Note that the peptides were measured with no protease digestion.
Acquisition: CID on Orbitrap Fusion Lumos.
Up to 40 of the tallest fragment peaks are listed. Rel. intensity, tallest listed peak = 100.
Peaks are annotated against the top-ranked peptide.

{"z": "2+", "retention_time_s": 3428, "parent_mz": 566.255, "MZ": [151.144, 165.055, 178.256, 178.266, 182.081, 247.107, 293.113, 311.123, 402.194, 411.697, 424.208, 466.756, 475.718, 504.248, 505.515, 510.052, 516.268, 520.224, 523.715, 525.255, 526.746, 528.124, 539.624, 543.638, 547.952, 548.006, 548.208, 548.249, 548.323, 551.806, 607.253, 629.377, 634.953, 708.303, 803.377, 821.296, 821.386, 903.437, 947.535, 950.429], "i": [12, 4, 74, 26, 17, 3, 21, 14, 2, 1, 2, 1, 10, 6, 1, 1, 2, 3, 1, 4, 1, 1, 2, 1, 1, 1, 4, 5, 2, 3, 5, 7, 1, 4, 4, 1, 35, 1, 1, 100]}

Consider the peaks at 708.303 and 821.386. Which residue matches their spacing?
Observed 113.083, residue mass 113.084, matched to leucine or isoleucine (L/I).

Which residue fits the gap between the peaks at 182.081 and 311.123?
It works out to 129.042, which fits glutamate (E) (residue mass 129.043).

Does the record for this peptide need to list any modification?
Yes, record oxidation on M1.

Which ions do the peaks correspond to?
{"y1": 182.081, "y2-H2O": 293.113, "y2": 311.123, "y3": 424.208, "b4": 520.224, "y4": 525.255, "b5": 607.253, "b6": 708.303, "b7-H2O": 803.377, "b7": 821.386, "b8": 950.429}

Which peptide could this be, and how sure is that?
M[Oxidation]PQFSTIEY (prob. 99%)

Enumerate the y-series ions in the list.
y1, y2, y3 and y4.